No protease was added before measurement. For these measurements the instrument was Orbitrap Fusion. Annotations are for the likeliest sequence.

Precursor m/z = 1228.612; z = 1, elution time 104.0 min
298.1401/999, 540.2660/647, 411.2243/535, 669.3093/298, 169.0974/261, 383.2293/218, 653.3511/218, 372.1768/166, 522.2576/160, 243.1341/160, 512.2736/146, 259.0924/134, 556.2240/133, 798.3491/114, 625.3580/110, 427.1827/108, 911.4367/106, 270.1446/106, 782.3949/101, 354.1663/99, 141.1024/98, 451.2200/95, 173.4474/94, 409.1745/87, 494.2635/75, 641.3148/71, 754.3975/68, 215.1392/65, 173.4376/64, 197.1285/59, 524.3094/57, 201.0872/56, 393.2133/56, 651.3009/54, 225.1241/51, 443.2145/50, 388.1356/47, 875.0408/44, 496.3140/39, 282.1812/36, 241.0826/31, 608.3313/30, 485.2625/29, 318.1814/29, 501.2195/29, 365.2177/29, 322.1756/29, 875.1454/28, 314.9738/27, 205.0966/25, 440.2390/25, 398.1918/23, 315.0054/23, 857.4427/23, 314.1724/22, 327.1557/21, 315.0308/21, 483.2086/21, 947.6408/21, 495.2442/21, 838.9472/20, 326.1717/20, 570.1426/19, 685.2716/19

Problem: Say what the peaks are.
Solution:
* 205.0966 = y1
* 259.0924 = b2
* 282.1812 = internal LPA
* 298.1401 = internal PAE
* 314.1724 = internal AEI
* 318.1814 = y2
* 372.1768 = b3
* 411.2243 = internal ELPA
* 443.2145 = internal AEIE
* 485.2625 = internal EIEL
* 512.2736 = a5
* 522.2576 = b5-H2O
* 540.2660 = b5
* 641.3148 = a6
* 651.3009 = b6-H2O
* 653.3511 = internal PAEIEL
* 669.3093 = b6
* 754.3975 = a7
* 782.3949 = b7
* 857.4427 = y7
* 911.4367 = b8

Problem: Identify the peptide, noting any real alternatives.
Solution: EELPAEIELW, probability 99%

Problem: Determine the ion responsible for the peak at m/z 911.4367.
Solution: m/z 911.4367 is assigned as b8, that is, the first 8 residues (EELPAEIE), charge 1+.

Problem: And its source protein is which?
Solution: Integrin alpha-3 (ITGA3, P26006), residues 984 to 993.